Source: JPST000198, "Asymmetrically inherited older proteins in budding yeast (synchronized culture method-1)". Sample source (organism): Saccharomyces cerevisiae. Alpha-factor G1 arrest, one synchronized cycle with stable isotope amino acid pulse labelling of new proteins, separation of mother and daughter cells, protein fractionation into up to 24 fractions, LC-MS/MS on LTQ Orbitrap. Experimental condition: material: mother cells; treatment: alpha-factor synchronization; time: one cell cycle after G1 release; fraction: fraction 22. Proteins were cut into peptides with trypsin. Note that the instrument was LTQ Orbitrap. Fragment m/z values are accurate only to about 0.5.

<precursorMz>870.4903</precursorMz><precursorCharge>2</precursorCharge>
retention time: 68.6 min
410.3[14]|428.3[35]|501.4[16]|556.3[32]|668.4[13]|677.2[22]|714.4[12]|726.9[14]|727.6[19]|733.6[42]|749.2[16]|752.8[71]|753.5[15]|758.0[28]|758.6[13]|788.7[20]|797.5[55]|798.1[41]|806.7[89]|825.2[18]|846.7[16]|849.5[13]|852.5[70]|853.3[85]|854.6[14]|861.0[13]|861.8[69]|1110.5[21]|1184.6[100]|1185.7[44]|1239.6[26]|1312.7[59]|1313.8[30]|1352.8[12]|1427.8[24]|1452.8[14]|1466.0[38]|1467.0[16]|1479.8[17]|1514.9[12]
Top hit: KPSDKPLC[+57.0215]AIELLQK, probability 0.99
PTMs: carbamidomethylation on C8 | Precursor mass error: +0.5 ppm | Backbone bonds with an ion: 9 of 14 | Protein's organism: Saccharomyces cerevisiae | Order not fixed by the main ion series: P6-I10, Q14-K15
Annotated peaks: 410.3 b4-H2O | 428.3 b4 | 501.4 y4 | 556.3 b5 | 677.2 b12++ | 714.4 y12++ | 733.6 b13++ | 758.0 y13++ | 806.7 y14++ | 861.8 prec-H2O++ | 1110.5 b10 | 1184.6 y10 | 1185.7 y10 isotope | 1239.6 b11 | 1312.7 y11 | 1313.8 y11 isotope | 1352.8 b12 | 1427.8 y12 | 1466.0 b13 | 1467.0 b13 isotope | 1514.9 y13